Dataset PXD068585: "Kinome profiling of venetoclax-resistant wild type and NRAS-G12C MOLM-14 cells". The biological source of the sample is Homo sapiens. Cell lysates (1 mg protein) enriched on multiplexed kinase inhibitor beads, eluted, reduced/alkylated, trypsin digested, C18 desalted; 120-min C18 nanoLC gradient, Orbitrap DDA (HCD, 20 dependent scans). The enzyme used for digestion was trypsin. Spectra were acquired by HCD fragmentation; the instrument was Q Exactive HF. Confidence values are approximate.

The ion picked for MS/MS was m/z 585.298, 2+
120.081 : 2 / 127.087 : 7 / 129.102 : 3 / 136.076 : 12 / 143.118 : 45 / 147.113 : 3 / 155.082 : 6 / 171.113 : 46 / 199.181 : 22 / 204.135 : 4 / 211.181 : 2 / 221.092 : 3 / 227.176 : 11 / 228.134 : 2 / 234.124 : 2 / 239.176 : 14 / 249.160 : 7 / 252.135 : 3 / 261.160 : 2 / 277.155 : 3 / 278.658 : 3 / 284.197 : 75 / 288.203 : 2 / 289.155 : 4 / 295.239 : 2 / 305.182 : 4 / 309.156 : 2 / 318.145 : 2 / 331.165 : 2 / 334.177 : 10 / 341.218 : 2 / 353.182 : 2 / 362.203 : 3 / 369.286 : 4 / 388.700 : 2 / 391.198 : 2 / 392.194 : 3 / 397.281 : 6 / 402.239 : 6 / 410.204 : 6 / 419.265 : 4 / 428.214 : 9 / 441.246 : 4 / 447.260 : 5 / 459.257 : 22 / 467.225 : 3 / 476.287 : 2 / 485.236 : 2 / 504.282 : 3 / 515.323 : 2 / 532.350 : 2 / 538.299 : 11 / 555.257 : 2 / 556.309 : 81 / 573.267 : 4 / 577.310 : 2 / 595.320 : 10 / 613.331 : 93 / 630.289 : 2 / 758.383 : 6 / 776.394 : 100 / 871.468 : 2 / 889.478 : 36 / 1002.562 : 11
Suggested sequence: M[+15.9949]EYILTDIR
Probability: 50%
Close rivals: anything else, probability 50%
Fragment ions:
136.076,imm(Y)
288.203,y2
447.260,y7²⁺
504.282,y4